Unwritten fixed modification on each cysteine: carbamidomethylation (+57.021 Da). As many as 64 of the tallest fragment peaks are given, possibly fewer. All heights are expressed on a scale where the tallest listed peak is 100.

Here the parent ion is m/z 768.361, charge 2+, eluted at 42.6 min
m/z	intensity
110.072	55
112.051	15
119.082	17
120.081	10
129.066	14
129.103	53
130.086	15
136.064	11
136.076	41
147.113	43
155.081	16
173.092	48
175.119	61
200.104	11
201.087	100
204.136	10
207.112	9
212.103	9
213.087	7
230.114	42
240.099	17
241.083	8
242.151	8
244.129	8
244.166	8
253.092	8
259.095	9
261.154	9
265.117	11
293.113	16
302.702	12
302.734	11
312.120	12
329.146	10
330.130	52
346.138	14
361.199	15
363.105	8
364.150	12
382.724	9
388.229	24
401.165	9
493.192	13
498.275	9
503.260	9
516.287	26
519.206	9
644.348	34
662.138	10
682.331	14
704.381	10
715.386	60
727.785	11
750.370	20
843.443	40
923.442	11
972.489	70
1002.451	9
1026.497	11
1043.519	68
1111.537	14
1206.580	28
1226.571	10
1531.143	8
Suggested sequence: AEEYAEQAQQNVR
Chance of being right: 99%
PTMs: none
Formula: C63H98N20O25
Calculated monoisotopic mass: 1534.7012 Da
Cleavages seen: 10 of 12
Protein: Putative syntaxin-4 (syx-4, P91409)
Protein positions: 232-244
Neutral mass: 1534.707 Da
Fragment annotation: 136.076 Y immonium, 173.092 a2, 175.119 y1, 200.104 QA internal, 201.087 b2, 241.083 EE-18 internal, 259.095 EE internal, 265.117 EY-28 internal, 293.113 EY internal, 312.120 b3-18, 329.146 AEQ internal, 330.130 b3, 346.138 EYA-18 internal, 364.150 EYA internal, 388.229 y3, 493.192 b4, 498.275 y4-18, 516.287 y4, 644.348 y5, 715.386 y6, 843.443 y7, 972.489 y8, 1026.497 y9-17, 1043.519 y9, 1206.580 y10

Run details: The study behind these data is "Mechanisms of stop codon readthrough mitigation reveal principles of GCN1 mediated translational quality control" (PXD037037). Species in the dataset: Caenorhabditis elegans and Homo sapiens. The protease used was trypsin. Instrument used: Q Exactive HF. Fragmentation used: HCD.